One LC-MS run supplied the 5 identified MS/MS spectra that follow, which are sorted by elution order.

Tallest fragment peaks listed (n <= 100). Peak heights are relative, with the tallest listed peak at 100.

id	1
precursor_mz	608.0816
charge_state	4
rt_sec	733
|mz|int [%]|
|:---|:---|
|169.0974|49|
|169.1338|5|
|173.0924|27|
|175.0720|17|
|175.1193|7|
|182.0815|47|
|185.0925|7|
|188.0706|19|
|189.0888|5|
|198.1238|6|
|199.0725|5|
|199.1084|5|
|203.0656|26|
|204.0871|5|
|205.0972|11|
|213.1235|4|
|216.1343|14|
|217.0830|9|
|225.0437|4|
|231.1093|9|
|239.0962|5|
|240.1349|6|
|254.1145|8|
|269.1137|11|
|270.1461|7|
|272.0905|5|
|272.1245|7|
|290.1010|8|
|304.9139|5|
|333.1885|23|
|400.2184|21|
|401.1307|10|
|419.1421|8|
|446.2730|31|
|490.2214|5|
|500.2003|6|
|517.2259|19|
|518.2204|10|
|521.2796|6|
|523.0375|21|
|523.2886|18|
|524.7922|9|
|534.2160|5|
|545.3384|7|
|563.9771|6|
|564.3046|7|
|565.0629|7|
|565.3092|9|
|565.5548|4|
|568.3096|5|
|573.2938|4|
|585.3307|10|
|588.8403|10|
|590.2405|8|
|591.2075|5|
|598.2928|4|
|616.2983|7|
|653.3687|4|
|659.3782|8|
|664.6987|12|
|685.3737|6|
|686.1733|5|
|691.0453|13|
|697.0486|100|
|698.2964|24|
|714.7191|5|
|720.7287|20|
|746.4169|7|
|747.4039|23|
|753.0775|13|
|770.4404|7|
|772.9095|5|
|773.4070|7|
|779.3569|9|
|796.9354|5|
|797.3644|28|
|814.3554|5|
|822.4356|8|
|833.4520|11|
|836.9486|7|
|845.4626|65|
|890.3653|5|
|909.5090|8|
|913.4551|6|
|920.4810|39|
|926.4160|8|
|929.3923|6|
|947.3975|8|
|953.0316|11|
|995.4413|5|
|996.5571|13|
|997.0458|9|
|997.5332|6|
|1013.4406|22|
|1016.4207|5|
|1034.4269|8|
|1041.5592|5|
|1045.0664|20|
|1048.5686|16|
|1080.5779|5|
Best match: TAPAPSSKPVSTEKKSSSNVISAR [very high]
Chemical formula: C102H177N31O37
Monoisotopic mass: 2428.2922 Da
Protein's organism: Hermetia illucens
Interpreted peaks:
y1+: 175.1193
y3+: 333.1885
y4+: 446.2730
y5+: 545.3384
y6+: 659.3782
y7+: 746.4169
y8+: 833.4520
y9+: 920.4810
y10+: 1048.5686
y10++: 524.7922
y11++: 588.8403
y14++: 747.4039
y15++: 796.9354
y16++: 845.4626
y16+++: 563.9771
y17++: 909.5090
y18++: 953.0316
y19+++: 664.6987
y20++: 1045.0664
y20+++: 697.0486
y21++: 1080.5779
y21+++: 720.7287
y22+++: 753.0775
y22++++: 565.0629
b2+: 173.0924
b3+: 270.1461
y16-NH3++: 836.9486
internal AP: 169.0974
internal SS: 175.0720
internal PS: 185.0925
internal ST: 189.0888
internal SK-H2O: 198.1238
internal SK: 216.1343
internal APA: 240.1349
internal PSS-H2O: 254.1145
internal PSS: 272.1245
internal PSSK: 400.2184
internal PAPSSK: 568.3096
y22++++ isotope: 565.3092
y22++++ 2nd isotope: 565.5548

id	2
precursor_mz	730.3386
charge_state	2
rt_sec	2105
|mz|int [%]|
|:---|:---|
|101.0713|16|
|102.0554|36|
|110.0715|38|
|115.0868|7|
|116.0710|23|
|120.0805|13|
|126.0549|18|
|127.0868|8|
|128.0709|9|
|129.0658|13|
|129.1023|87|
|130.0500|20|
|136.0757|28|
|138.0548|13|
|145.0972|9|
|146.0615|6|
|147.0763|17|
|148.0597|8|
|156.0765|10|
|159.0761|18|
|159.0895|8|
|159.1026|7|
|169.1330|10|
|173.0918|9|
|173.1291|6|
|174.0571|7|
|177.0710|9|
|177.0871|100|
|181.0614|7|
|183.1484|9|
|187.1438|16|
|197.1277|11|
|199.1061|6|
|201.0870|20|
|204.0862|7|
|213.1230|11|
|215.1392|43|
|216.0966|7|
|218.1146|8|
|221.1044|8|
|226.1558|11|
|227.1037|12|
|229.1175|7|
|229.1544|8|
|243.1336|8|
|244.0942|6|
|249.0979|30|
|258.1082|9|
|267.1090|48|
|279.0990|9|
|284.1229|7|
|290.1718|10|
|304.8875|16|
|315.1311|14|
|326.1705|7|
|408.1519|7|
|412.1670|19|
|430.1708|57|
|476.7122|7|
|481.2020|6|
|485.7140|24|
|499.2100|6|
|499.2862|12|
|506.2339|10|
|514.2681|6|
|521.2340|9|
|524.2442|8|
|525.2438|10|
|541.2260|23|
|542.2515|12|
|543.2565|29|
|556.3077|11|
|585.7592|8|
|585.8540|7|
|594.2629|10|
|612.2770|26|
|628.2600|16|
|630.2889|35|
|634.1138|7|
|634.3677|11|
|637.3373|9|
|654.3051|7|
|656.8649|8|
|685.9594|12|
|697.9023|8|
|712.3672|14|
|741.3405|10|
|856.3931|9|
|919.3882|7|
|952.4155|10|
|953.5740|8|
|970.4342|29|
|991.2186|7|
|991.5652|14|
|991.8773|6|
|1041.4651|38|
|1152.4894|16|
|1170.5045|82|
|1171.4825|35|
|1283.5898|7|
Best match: EHYISPEGGAEITG [very high]
Chemical formula: C63H94N16O24
Monoisotopic mass: 1458.6627 Da
Interpreted peaks:
y2+: 177.0871
y3+: 290.1718
b2+: 267.1090
b3+: 430.1708
b4+: 543.2565
b5+: 630.2889
b7+: 856.3931
b9+: 970.4342
b9++: 485.7140
b10+: 1041.4651
b10++: 521.2340
b11+: 1170.5045
b11++: 585.7592
b12+: 1283.5898
y2-H2O+: 159.0761
b2-H2O+: 249.0979
b3-H2O+: 412.1670
b4-H2O+: 525.2438
b5-H2O+: 612.2770
b9-H2O+: 952.4155
b9-H2O++: 476.7122
b11-H2O+: 1152.4894
a1+: 102.0554
internal GA-CO: 101.0713
internal GA: 129.0658
internal AE-CO: 173.0918
internal IT-CO: 187.1438
internal IT-H2O: 197.1277
internal PE-CO: 199.1061
internal AE: 201.0870
internal IT: 215.1392
internal PE: 227.1037
internal EI: 243.1336
internal EGG: 244.0942
internal GAE: 258.1082
internal PEG: 284.1229
internal EGGA: 315.1311
internal PEGGAE: 541.2260
imm H: 110.0715
imm Y: 136.0757

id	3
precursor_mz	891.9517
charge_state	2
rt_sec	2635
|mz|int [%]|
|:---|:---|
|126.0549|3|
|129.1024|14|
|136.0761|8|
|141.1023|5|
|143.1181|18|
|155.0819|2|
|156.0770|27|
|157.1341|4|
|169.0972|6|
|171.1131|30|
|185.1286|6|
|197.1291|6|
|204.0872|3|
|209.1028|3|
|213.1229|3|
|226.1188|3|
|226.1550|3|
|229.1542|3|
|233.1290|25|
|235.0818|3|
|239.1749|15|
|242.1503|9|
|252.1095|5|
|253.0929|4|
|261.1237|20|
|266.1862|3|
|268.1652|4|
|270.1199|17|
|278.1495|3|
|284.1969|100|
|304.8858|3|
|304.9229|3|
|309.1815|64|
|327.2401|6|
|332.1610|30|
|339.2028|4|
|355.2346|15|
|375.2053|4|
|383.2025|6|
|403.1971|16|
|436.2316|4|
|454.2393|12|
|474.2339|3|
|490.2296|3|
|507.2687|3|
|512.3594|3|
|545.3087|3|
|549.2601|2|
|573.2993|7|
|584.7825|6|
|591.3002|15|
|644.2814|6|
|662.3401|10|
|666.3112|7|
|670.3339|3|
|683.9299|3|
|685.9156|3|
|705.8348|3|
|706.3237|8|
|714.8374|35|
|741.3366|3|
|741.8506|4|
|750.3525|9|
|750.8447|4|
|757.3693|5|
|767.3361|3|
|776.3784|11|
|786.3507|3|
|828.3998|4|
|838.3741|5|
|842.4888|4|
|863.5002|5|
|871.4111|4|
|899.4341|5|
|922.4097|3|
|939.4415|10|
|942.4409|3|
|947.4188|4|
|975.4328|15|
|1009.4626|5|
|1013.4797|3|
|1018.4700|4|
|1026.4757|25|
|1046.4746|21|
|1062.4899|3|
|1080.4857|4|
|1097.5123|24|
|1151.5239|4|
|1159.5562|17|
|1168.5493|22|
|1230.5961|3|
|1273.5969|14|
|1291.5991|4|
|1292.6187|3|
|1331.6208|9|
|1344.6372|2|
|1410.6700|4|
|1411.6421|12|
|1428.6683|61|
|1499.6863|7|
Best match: GIIAPYAASYNAHAINH [very high]
Chemical formula: C81H119N23O23
Monoisotopic mass: 1781.8849 Da
Protein's organism: Hermetia illucens
Interpreted peaks:
y1+: 156.0770
y2+: 270.1199
y3+: 383.2025
y4+: 454.2393
y5+: 591.3002
y6+: 662.3401
y7+: 776.3784
y8+: 939.4415
y9+: 1026.4757
y10+: 1097.5123
y10++: 549.2601
y11+: 1168.5493
y11++: 584.7825
y12+: 1331.6208
y12++: 666.3112
y13+: 1428.6683
y13++: 714.8374
y14++: 750.3525
b2+: 171.1131
b3+: 284.1969
b4+: 355.2346
y2-H2O+: 252.1095
y2-NH3+: 253.0929
y4-H2O+: 436.2316
y8-NH3+: 922.4097
y10-NH3+: 1080.4857
y11-NH3+: 1151.5239
y13-NH3+: 1411.6421
y13-H2O++: 705.8348
y13-NH3++: 706.3237
b3-H2O+: 266.1862
a2+: 143.1181
a4+: 327.2401
internal AP-CO: 141.1023
internal IA-CO: 157.1341
internal AP: 169.0972
internal IA: 185.1286
internal AH: 209.1028
internal PY-CO: 233.1290
internal PY: 261.1237
internal APY: 332.1610
internal APYA: 403.1971
internal PYAAS: 490.2296
imm Y: 136.0761

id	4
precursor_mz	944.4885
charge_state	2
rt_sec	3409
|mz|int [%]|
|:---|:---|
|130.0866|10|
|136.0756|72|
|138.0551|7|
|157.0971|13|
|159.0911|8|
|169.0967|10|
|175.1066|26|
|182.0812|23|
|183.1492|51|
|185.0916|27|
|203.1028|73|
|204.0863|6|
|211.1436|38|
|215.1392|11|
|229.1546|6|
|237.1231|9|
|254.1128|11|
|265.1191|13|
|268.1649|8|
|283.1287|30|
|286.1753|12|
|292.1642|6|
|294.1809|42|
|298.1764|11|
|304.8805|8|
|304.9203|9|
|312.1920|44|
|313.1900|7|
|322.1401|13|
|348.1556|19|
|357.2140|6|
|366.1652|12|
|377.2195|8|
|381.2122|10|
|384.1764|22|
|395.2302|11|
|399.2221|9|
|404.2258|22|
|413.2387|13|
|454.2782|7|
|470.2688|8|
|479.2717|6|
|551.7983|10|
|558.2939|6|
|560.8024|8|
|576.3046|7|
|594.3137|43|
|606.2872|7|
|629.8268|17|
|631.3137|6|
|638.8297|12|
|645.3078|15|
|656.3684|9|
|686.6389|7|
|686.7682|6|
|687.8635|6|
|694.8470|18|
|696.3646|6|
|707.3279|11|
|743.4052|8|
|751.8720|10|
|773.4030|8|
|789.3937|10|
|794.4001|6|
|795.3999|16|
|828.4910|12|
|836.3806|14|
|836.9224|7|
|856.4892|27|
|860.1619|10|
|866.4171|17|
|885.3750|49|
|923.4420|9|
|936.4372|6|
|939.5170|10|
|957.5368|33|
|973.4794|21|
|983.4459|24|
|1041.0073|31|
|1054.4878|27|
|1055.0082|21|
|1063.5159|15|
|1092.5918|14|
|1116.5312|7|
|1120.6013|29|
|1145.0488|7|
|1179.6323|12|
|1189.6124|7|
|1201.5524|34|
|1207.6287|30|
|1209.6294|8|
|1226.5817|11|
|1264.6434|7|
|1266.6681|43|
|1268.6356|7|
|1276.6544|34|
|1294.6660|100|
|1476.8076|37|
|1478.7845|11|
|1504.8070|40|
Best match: SPIRTTSLTYSSPITTY [very high]
Chemical formula: C84H134N20O29
Monoisotopic mass: 1886.9626 Da
Protein's organism: Hermetia illucens
Interpreted peaks:
y1+: 182.0812
y2+: 283.1287
y3+: 384.1764
y5+: 594.3137
b2+: 185.0916
b3+: 298.1764
b4+: 454.2782
b6+: 656.3684
b7+: 743.4052
b8+: 856.4892
b9+: 957.5368
b9++: 479.2717
b10+: 1120.6013
b10++: 560.8024
b11+: 1207.6287
b12+: 1294.6660
b13++: 696.3646
b14+: 1504.8070
y2-H2O+: 265.1191
y3-H2O+: 366.1652
y5-H2O+: 576.3046
b9-H2O++: 470.2688
b10-H2O++: 551.7983
b11-H2O+: 1189.6124
b12-H2O+: 1276.6544
b12-H2O++: 638.8297
a2+: 157.0971
a8+: 828.4910
a11+: 1179.6323
a12+: 1266.6681
a14+: 1476.8076
internal PIT-H2O: 294.1809
internal PIT: 312.1920
internal SPIT: 399.2221
internal PITT: 413.2387
imm Y: 136.0756

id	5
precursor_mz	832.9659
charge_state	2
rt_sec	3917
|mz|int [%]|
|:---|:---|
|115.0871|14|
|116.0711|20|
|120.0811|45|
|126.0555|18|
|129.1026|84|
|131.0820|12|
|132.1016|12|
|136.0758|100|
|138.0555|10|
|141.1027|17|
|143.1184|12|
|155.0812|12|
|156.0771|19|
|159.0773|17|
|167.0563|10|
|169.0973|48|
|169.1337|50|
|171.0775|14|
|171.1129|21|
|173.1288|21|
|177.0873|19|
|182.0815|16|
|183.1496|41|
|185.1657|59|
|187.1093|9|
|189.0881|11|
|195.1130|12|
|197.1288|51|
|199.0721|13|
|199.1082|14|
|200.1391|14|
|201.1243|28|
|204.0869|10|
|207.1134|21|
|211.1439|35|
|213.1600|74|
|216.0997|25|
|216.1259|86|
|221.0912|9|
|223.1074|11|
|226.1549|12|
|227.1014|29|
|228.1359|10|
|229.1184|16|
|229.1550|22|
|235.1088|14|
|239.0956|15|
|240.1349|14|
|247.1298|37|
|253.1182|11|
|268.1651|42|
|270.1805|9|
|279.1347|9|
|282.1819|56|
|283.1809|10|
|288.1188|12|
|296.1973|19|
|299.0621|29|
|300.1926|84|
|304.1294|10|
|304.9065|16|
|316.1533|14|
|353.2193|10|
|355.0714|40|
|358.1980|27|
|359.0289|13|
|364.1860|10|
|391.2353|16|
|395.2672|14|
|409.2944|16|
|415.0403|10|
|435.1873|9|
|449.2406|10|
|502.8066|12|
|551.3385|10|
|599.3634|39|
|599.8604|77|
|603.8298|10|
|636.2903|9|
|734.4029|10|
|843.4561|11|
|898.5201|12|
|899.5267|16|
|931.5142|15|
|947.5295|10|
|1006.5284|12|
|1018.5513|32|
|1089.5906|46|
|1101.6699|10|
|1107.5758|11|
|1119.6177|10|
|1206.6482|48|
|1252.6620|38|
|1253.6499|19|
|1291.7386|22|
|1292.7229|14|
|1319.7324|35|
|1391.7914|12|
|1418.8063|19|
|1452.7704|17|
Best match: VLSLYASGRTTGIVLD [very high]
Chemical formula: C74H125N19O24
Monoisotopic mass: 1663.9145 Da
Interpreted peaks:
y2+: 247.1298
y9+: 931.5142
y10+: 1018.5513
y11+: 1089.5906
y12+: 1252.6620
y14+: 1452.7704
b2+: 213.1600
b3+: 300.1926
b7+: 734.4029
b9+: 947.5295
b12+: 1206.6482
b12++: 603.8298
b13+: 1319.7324
b14+: 1418.8063
y2-H2O+: 229.1184
b3-H2O+: 282.1819
b4-H2O+: 395.2672
a2+: 185.1657
a13+: 1291.7386
internal ASG: 216.0997
internal GIV: 270.1805
internal SLY: 364.1860
imm Y: 136.0758

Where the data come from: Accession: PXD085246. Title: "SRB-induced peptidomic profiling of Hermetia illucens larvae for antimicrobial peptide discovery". Source species: Hermetia illucens. Whole larvae collected 24 h after injection were ground in liquid nitrogen and lysed in 8 M urea with protease inhibitor, sonicated and centrifuged; peptides were collected by ultrafiltration and analysed by EASY-nLC 1200 nanoLC-MS/MS on a Q Exactive HF-X. No digest: the peptides were measured without adding a protease. Spectra were acquired by HCD fragmentation; the instrument was Q Exactive HF-X.